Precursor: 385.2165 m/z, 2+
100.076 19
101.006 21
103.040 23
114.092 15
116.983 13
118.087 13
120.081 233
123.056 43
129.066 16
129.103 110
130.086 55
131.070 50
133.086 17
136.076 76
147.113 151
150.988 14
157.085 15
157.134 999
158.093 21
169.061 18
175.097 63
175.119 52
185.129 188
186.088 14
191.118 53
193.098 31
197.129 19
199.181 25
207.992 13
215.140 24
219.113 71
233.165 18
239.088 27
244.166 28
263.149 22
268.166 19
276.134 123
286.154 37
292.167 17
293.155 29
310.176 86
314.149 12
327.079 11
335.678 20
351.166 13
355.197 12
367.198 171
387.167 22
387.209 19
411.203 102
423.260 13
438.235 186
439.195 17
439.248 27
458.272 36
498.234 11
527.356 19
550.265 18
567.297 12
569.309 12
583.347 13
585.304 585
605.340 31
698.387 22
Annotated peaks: {"y1": 147.11, "y2": 310.18, "y3": 367.20, "y4": 438.24, "y5": 585.30, "y5++": 293.16, "y6": 698.39, "b2": 185.13, "y1-H2O": 129.10, "y1-NH3": 130.09, "y2-H2O": 292.17, "a2": 157.13, "internal AG": 129.07, "internal FA-CO": 191.12, "internal FA": 219.11, "internal FAG": 276.13, "internal FAGY": 439.20, "imm. F": 120.08, "imm. Y": 136.08}
Candidate: AIFAGYK
Match confidence: 99%
Mods: none; Theoretical neutral mass: 768.4170 Da; Explained intensity: 75%; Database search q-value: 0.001; Protein's organism: Mus musculus; Observed mass: 768.418 Da; Residues the ladder does not order: none

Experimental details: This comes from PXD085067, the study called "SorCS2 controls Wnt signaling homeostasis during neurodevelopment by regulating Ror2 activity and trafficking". The sample under study is from Mus musculus. The study asks which proteins interact with the noncanonical Wnt receptor Ror2, and how this changes after Wnt5a stimulation, to find regulators of Wnt signaling homeostasis in neurodevelopment. Ror2 was immunoprecipitated from mouse material treated with vehicle or Wnt5a for 2 h, with IgG immunoprecipitation as control. Each gel lane was split into two MS runs. Ror2 or IgG immunoprecipitates run on SDS-PAGE, silver-stained, 20 bands per lane in-gel trypsin digested and pooled into two runs per lane; Easy-nLC C18 89 min gradient, Q Exactive, top-10 data-dependent HCD. Sample details: extract: Ror2 immunoprecipitation; treatment: vehicle; method: nanoLC-MS/MS, Q Exactive, data-dependent HCD. Proteins were proteolysed with trypsin.